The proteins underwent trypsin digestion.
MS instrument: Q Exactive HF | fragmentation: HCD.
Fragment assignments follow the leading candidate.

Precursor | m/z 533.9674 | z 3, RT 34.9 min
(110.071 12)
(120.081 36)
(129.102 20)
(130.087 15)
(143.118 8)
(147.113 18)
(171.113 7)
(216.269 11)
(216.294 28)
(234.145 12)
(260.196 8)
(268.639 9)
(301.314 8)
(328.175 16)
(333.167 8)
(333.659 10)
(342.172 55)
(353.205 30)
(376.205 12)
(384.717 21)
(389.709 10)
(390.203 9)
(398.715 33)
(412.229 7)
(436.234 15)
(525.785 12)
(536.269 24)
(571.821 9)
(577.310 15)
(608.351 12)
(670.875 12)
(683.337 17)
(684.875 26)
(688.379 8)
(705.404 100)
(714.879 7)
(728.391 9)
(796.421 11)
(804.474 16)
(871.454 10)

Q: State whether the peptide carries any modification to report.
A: None to report.

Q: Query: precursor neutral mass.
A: Neutral mass: 1598.880 Da; formula: (m/z − 1.00728) × 3.

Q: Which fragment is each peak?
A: 147.113: y1 +K | 608.351: y5 | 705.404: y6 +P | 353.205: y6^2+ | 804.474: y7 +V | 536.269: b4 | 268.639: b4^2+ | 683.337: b5 +F | 342.172: b5^2+ | 796.421: b6 +I | 398.715: b6^2+ | 129.102: y1-18 | 130.087: y1-17 | 688.379: y6-17 | 333.167: b5-18^2+ | 333.659: b5-17^2+ | 389.709: b6-18^2+ | 390.203: b6-17^2+ | 412.229: int. PASR | 110.071: imm. H | 120.081: imm. F

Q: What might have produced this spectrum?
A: QNRHFIVPASRFK
Confidence in the match: 99%
Not ruled out: n/a

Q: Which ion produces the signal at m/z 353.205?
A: The identity of the m/z 353.205 peak is y6^2+: the last 6 residues (PASRFK), charge 2+.

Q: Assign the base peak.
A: The ion y6 gives the peak at m/z 705.404; it corresponds to the last 6 residues (PASRFK), charge 1+.

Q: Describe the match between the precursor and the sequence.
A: The theoretical m/z is 533.9671, which gives an error of +0.6 ppm.